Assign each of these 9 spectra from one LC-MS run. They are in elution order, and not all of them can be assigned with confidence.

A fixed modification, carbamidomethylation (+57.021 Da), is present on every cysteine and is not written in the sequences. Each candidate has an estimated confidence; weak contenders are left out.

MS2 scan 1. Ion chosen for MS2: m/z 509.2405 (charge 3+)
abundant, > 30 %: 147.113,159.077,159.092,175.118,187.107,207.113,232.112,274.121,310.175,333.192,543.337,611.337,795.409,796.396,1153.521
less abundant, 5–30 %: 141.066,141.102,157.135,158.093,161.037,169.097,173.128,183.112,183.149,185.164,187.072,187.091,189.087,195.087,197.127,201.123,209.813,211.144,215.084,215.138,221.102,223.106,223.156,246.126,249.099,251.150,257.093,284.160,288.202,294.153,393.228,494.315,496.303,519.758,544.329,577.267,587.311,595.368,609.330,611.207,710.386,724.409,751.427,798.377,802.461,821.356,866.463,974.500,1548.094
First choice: GESFESYEVAHLR at M+2
Conf.: 0.85
Ion assignments:
  175.118 y1
  288.202 y2
  496.303 y4
  595.368 y5
  724.409 y6
  974.500 y8
  187.072 b2
  158.093 y1-NH3
  159.077 a2

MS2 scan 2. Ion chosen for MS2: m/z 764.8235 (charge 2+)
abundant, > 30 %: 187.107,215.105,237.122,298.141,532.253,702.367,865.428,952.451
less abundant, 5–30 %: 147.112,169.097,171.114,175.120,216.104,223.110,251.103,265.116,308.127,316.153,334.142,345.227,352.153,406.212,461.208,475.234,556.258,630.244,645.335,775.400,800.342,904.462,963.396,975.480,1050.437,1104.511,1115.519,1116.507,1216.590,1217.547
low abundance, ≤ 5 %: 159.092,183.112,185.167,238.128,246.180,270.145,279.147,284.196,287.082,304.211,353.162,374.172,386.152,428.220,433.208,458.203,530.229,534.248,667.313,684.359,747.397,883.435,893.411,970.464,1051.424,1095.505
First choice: DVTYSYGLGS(+79.97)CVK
Conf.: 0.99
Ion assignments:
  147.112 y1
  246.180 y2
  406.212 y3
  630.244 y5
  800.342 y7
  963.396 y8
  1050.437 y9
  215.105 b2
  316.153 b3
  475.234 y4-H3PO4
  532.253 y5-H3PO4
  645.335 y6-H3PO4
  702.367 y7-H3PO4
  865.428 y8-H3PO4
  433.208 y8-H3PO4++
  952.451 y9-H3PO4
  1115.519 y10-H3PO4
  1216.590 y11-H3PO4
  298.141 b3-H2O
  461.208 b4-H2O
  187.107 a2
  171.114 internal GL
  223.110 internal YS-CO
  251.103 internal YS
  308.127 internal SYG
  334.142 internal TYS-H2O
  352.153 internal TYS

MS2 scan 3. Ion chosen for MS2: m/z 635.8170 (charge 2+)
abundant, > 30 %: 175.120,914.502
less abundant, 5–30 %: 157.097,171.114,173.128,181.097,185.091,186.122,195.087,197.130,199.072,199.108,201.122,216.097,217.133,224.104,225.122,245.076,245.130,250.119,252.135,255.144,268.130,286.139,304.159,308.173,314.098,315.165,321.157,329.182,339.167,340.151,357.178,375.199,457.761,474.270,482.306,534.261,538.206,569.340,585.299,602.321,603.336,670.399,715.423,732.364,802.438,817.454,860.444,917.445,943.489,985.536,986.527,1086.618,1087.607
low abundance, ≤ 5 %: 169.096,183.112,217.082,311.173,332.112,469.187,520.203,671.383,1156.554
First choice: ELDE(-18.01)SLQVAER
Conf.: 0.35
Close rivals: E(-18.01)LDESLQVAER - 0.30; ELD(-18.01)ESLQVAER - 0.20
Positional isomers that this scan does not fully resolve.
Ion assignments (top candidate):
  175.120 y1
  304.159 y2
  375.199 y3
  474.270 y4
  602.321 y5
  715.423 y6
  802.438 y7
  469.187 b4
  585.299 y5-NH3
  225.122 b2-H2O
  340.151 b3-H2O
  538.206 b5-H2O
  311.173 internal SLQ-H2O
  314.098 internal DE(-18.01)S
  329.182 internal SLQ

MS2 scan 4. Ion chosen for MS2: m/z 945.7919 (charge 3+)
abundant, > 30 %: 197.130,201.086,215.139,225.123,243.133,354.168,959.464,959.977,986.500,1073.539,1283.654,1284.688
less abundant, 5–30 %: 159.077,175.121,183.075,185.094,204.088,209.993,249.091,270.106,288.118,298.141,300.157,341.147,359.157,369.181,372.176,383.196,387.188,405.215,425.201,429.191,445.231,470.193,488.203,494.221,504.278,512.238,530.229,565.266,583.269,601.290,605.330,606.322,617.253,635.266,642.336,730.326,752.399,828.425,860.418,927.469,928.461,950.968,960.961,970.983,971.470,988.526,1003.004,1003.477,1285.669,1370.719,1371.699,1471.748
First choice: EIEASAEVSPTTM(+15.99)TSPISPHFTVTER at M+2
Conf.: 0.99
Ion assignments:
  175.121 y1
  405.215 y3
  504.278 y4
  605.330 y5
  752.399 y6
  445.231 y7++
  986.500 y8
  1073.539 y9
  1283.654 y11
  642.336 y11++
  1370.719 y12
  1471.748 y13
  860.418 y15++
  959.464 y17++
  1003.004 y18++
  243.133 b2
  372.176 b3
  601.290 b6
  730.326 b7
  828.425 y15-CH4SO++
  927.469 y17-CH4SO++
  950.968 y17-NH3++
  225.123 b2-H2O
  354.168 b3-H2O
  425.201 b4-H2O
  512.238 b5-H2O
  583.269 b6-H2O
  215.139 a2
  159.077 internal AS
  183.075 internal EA-H2O
  185.094 internal SP
  201.086 internal EA
  249.091 internal TM(+15.99)
  288.118 internal EAS
  300.157 internal AEV
  359.157 internal EASA
  387.188 internal SAEV

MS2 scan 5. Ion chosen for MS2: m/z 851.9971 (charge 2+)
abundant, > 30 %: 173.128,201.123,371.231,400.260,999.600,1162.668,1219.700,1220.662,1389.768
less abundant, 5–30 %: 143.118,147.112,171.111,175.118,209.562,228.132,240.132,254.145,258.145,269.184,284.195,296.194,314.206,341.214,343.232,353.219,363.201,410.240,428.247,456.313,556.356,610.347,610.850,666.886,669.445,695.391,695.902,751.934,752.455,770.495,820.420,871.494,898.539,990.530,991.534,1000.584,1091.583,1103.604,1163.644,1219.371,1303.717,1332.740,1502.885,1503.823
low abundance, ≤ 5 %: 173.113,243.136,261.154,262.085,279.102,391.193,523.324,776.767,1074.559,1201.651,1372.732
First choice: SLIGLGYTQTLRPGVK
Conf.: 0.99
Ion assignments:
  147.112 y1
  400.260 y4
  556.356 y5
  669.445 y6
  770.495 y7
  898.539 y8
  999.600 y9
  1162.668 y10
  1219.700 y11
  610.347 y11++
  1332.740 y12
  666.886 y12++
  1389.768 y13
  695.391 y13++
  1502.885 y14
  751.934 y14++
  201.123 b2
  314.206 b3
  371.231 b4
  1303.717 b12
  1201.651 y11-H2O
  1372.732 y13-NH3
  296.194 b3-H2O
  353.219 b4-H2O
  523.324 b6-H2O
  173.128 a2
  343.232 a4
  143.118 internal IG-CO
  171.111 internal IG
  228.132 internal GLG
  284.195 internal LIG
  610.850 y11++ iso1

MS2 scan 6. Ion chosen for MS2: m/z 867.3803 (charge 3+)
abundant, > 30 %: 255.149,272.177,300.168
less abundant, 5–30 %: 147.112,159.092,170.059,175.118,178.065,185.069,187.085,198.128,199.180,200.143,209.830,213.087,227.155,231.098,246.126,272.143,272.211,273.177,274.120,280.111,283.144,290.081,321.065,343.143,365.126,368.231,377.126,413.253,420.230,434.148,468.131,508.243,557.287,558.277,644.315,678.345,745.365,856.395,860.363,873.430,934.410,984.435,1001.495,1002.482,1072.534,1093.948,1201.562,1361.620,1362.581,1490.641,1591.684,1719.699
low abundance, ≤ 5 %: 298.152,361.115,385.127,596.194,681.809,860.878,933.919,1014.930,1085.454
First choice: WLICCFGATECEAQQTSHCLK at M+1
Conf.: 0.99
Ion assignments:
  147.112 y1
  420.230 y3
  557.287 y4
  644.315 y5
  745.365 y6
  873.430 y7
  1001.495 y8
  1072.534 y9
  1201.562 y10
  1361.620 y11
  1490.641 y12
  1591.684 y13
  860.363 y15++
  933.919 y16++
  1093.948 y18++
  300.168 b2
  413.253 b3
  856.395 y7-NH3
  272.177 a2
  213.087 internal TE-H2O
  231.098 internal TE
  246.126 internal IC-CO
  274.120 internal IC
  290.081 internal EC
  361.115 internal CEA
  365.126 internal CFG
  385.127 internal SHC
  159.092 immonium W

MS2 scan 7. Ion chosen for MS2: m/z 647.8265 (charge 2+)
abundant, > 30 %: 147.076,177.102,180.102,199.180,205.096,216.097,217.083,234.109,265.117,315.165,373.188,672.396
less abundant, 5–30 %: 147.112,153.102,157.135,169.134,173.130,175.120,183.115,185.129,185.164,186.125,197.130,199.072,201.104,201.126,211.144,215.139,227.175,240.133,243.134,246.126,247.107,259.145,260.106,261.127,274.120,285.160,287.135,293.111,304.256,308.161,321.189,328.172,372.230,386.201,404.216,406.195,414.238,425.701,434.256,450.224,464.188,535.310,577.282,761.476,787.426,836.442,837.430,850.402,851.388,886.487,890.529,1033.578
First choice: GFVCIVTNVASQ
Conf.: 0.99
Ion assignments:
  147.076 y1
  234.109 y2
  404.216 y4
  205.096 b2
  464.188 b4
  577.282 b5
  216.097 y2-H2O
  217.083 y2-NH3
  287.135 y3-H2O
  386.201 y4-H2O
  177.102 a2
  315.165 internal VTN
  373.188 internal VCI
  414.238 internal VTNV

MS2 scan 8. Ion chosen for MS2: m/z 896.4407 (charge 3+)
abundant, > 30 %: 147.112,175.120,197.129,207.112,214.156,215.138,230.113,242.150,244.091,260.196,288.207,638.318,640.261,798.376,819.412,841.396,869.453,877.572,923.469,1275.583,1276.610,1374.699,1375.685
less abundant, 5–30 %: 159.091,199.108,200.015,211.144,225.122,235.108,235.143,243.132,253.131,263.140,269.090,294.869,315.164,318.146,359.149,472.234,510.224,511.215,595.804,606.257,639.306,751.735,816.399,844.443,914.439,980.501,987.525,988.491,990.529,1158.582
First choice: QLGDNEAITQEIVGCAHLENYALK at M+1
Conf.: 0.50
Close rivals: QLGDNEAITQEIVGCAHLEN(+0.98)YALK - 0.15; QLGDN(+0.98)EAITQEIVGCAHLENYALK - 0.05; Q(+0.98)LGDNEAITQEIVGCAHLENYALK - 0.05
Ion assignments (top candidate):
  147.112 y1
  260.196 y2
  987.525 y8
  638.318 y11++
  1374.699 y12
  923.469 y16++
  242.150 b2
  841.396 b8
  914.439 y16-H2O++
  225.122 b2-NH3
  510.224 b5-H2O
  511.215 b5-NH3
  640.261 b6-NH3
  214.156 a2

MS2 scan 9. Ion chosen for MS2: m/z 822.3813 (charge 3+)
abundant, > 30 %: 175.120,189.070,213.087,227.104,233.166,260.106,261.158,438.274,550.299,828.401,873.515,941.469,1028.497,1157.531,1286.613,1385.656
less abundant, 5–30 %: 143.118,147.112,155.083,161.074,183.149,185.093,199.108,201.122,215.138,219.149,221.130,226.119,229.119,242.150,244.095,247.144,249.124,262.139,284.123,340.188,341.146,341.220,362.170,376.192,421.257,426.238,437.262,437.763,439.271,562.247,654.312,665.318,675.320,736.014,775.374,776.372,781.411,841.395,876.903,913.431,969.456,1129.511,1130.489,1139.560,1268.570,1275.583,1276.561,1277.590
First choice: MGAPDAGLAEYLFDTHTLGNEN(+0.98)K
Conf.: 0.70
Close rivals: MGAPDAGLAEYLFDTHTLGN(+0.98)ENK - 0.25
Positional isomers that this scan does not fully resolve.
Ion assignments (top candidate):
  147.112 y1
  262.139 y2
  562.247 y5
  675.320 y6
  776.372 y7
  913.431 y8
  1129.511 y10
  1276.561 y11
  841.395 y14++
  876.903 y15++
  736.014 y20+++
  189.070 b2
  260.106 b3
  161.074 a2

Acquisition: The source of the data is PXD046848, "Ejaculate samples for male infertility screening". Species: Homo sapiens. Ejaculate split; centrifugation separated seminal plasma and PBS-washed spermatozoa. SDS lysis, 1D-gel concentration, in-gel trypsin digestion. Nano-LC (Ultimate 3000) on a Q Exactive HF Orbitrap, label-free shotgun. The sample: material: spermatozoa; clinical group: healthy normozoospermic fertile. The protease here was trypsin. The spectra were recorded on Q Exactive HF.